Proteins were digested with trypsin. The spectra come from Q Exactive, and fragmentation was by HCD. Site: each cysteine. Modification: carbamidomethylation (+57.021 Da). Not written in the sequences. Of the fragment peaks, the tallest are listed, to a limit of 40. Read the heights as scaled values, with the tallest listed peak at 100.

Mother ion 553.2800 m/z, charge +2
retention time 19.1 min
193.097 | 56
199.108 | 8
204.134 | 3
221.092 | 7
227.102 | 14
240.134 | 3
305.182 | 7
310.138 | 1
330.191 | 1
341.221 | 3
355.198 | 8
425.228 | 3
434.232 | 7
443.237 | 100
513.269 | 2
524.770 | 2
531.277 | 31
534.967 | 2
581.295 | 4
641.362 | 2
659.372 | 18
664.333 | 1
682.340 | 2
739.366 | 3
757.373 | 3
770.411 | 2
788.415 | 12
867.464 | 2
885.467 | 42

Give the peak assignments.
ion	m/z
a2	193.097
int. PE-CO	199.108
y2	204.134
b2	221.092
int. PE	227.102
y3	305.182
y6(2+)	330.191
int. PEK	355.198
y8(2+)	443.237
y5-H2O	513.269
y9(2+)	524.770
y5	531.277
int. PEKPE	581.295
y6-H2O	641.362
y6	659.372
int. PEKPET	682.340
y7-H2O	770.411
y7	788.415
y8-H2O	867.464
y8	885.467

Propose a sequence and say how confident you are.
GYPEKPETGK
Confidence in the match: 0.99
Runners-up: n/a